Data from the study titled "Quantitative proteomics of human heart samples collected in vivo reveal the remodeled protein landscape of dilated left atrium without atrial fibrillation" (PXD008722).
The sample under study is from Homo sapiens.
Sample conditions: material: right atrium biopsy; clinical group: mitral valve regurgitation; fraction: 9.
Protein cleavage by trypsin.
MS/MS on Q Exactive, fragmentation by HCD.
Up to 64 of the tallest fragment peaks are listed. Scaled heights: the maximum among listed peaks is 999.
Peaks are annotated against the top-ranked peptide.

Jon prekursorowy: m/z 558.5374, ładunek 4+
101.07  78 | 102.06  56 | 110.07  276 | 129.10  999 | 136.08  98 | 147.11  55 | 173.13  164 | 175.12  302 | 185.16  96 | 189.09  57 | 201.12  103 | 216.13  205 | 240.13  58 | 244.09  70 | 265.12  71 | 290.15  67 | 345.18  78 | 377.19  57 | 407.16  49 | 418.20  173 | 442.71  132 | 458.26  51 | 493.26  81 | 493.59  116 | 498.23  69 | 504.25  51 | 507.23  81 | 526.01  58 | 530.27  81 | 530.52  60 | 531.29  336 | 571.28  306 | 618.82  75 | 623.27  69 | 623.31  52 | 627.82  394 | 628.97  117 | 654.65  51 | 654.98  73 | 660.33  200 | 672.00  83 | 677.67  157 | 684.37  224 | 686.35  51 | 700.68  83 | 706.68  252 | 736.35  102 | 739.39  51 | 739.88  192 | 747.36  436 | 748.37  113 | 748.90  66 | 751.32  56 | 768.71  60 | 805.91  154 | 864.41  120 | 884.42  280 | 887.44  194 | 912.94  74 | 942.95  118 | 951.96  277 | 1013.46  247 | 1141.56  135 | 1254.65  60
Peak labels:
y1: 175.12
y2: 290.15
y3: 418.20
y4: 531.29
y5: 660.33
y6: 747.36
y7: 884.42
y7^2: 442.71
y8: 1013.46
y8^2: 507.23
y9: 1141.56
y9^2: 571.28
y10: 1254.65
y10^2: 627.82
y11^2: 684.37
y13^2: 805.91
y14^2: 887.44
y15^2: 951.96
y16^3: 677.67
y17^3: 706.68
y17^4: 530.27
b2: 201.12
b4: 458.26
b6: 736.35
b7: 864.41
b17^3: 686.35
y8-H2O^2: 498.23
y10-H2O^2: 618.82
y12-H2O^2: 739.39
y12-NH3^2: 739.88
y15-H2O^2: 942.95
a2: 173.13
int SK: 216.13
int DQ: 244.09
int SKE: 345.18
int YDQ: 407.16
imm Q: 101.07
imm E: 102.06
imm H: 110.07
imm Y: 136.08
y17^4 isotope: 530.52
First choice: LSKEYDQLLKEHSELQDR, probability 0.99
Modifications: none
Chemical formula: C96H155N27O34
Error: -1.1 ppm
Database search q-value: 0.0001
Organism: Homo sapiens
Measured neutral mass: 2230.120 Da
Stretches of unproven order: none